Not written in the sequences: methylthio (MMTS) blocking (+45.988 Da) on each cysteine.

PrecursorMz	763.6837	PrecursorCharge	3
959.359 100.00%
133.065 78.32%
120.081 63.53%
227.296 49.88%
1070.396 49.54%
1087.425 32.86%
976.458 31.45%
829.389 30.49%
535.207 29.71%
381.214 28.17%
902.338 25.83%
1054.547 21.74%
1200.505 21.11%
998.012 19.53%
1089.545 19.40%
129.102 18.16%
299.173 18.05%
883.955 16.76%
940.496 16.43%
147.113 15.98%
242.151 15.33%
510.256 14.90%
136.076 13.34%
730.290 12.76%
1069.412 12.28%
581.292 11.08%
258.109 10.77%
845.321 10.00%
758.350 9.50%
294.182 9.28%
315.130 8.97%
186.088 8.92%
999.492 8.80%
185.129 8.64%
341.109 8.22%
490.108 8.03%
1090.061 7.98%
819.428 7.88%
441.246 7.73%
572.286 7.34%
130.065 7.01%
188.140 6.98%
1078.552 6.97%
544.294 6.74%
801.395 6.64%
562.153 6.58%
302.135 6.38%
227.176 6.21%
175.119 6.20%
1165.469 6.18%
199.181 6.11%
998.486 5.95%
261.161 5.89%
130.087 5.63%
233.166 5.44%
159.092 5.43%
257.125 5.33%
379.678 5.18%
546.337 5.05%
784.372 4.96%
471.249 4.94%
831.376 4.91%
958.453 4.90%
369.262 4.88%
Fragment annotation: y1+ at 147.113, y2+ at 294.182, y3+ at 381.214, y4+ at 510.256, y5+ at 581.292, y6+ at 730.290, y7+ at 845.321, y8+ at 902.338, y9+ at 959.359, y10+ at 1087.425, y11+ at 1200.505, b3+ at 299.173, b5+ at 441.246, b6+ at 572.286, b8+ at 758.350, b9+ at 829.389, b10+ at 976.458, b11+ at 1089.545, y1-H2O+ at 129.102, y1-NH3+ at 130.087, y10-H2O+ at 1069.412, y10-NH3+ at 1070.396, y10-H2O++ at 535.207, b10-H2O+ at 958.453, a6+ at 544.294, a9+ at 801.395, GQ internal at 186.088, LL-CO internal at 199.181, LL internal at 227.176, FL-CO internal at 233.166, LQ internal at 242.151, GQA internal at 257.125, GEA internal at 258.109, FL internal at 261.161, imm(F) at 120.081
Match: LGQAAMGEAFLLQGGDCAESFK
P(correct): 0.99
Alternatives: none
Formula: C98H153N25O32S3
Theoretical neutral mass: 2288.0276 Da
Explained intensity: 65%
Cleavages seen: 17 of 21
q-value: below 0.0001
Order not fixed by the main ion series: L1-Q3, G7-E8

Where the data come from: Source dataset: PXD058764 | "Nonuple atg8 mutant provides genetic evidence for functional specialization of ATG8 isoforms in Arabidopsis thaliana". Species sampled: Arabidopsis thaliana. Sample conditions: strain: Col-0; material: seedlings, 7-day-old; extract: streptavidin pull-down of biotinylated proteins, on-bead trypsin digest. The protease used was trypsin. These are HCD spectra acquired on Orbitrap Exploris 480.